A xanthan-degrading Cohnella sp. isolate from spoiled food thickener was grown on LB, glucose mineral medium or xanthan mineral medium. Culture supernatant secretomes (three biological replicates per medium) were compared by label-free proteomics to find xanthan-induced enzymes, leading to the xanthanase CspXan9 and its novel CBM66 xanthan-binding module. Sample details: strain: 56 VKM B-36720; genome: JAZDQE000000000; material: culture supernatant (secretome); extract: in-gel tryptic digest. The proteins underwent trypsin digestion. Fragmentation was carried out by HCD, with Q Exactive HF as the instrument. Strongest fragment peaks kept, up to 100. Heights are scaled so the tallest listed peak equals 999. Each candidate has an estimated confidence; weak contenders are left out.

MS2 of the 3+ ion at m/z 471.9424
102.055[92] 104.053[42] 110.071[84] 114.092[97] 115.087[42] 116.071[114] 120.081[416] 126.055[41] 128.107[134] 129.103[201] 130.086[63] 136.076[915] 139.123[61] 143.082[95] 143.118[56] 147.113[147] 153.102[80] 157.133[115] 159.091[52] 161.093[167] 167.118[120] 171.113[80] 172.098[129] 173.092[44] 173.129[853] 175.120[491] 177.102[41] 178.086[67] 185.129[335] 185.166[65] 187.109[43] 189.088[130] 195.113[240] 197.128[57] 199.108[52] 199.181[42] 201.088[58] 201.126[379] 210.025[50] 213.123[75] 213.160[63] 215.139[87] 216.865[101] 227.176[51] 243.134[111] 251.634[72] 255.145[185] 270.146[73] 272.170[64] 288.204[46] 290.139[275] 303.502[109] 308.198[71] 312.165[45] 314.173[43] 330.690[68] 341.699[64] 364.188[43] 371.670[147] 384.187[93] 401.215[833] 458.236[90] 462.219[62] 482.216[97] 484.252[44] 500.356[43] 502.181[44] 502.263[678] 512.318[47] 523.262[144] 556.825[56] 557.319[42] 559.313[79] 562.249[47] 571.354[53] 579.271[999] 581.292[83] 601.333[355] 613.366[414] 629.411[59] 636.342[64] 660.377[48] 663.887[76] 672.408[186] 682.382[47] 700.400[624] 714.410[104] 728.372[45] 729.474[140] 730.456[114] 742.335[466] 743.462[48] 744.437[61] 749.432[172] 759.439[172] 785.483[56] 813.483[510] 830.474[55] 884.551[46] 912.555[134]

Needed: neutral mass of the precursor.
1412.805 Da, calculated as (m/z − 1.00728) × 3.

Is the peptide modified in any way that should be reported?
No modifications to list.

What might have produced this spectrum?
{"STLRLEIVTPER": 0.99}

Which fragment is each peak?
401.215 → y(3)
502.263 → y(4)
700.400 → b(6)
813.483 → b(7)
175.120 → y(1)
613.366 → y(10) 2+
601.333 → y(5)
672.408 → a(6)
161.093 → a(2)
912.555 → b(8)
189.088 → b(2)
714.410 → y(6)
384.187 → y(3)-NH3
102.055 → Imm-E
663.887 → y(11) 2+
251.634 → y(4) 2+
341.699 → b(6)-H2O 2+
785.483 → a(7)
556.825 → y(9) 2+
571.354 → b(5)
512.318 → internal LRLE
682.382 → b(6)-H2O
884.551 → a(8)
484.252 → y(4)-H2O